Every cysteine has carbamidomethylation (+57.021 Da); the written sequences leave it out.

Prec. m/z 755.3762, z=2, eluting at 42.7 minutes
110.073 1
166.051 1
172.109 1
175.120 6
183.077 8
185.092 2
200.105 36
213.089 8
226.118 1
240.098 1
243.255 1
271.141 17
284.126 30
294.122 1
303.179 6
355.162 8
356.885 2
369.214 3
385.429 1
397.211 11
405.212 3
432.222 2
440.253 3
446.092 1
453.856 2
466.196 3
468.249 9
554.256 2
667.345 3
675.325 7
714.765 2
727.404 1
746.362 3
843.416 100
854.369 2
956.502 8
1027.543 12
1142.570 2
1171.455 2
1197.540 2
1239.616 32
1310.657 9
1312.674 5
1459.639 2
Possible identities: {"AQAPDALPAGWEQR": 0.99}
Precursor mass error: +0.4 ppm
Source protein: NEDD4-like E3 ubiquitin-protein ligase WWP2 (WWP2, O00308)
Position in protein: 296-309
Taxon: Homo sapiens
Residues the ladder does not order: A1-Q2, G10-W11
Explained peaks:
| m/z | ion |
|---|---|
| 172.109 | a2 |
| 175.120 | y1 |
| 183.077 | b2-NH3 |
| 185.092 | internal PD-CO |
| 200.105 | b2 |
| 213.089 | internal PD |
| 226.118 | internal PAG |
| 271.141 | b3 |
| 284.126 | internal APD |
| 303.179 | y2 |
| 355.162 | internal APDA |
| 397.211 | internal PDAL |
| 432.222 | y3 |
| 466.196 | b5-NH3 |
| 554.256 | b6 |
| 667.345 | b7 |
| 675.325 | y5 |
| 746.362 | y6 |
| 843.416 | y7 |
| 956.502 | y8 |
| 1027.543 | y9 |
| 1142.570 | y10 |
| 1239.616 | y11 |
| 1310.657 | y12 |

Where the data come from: Biological source: Homo sapiens. Fragmentation: HCD.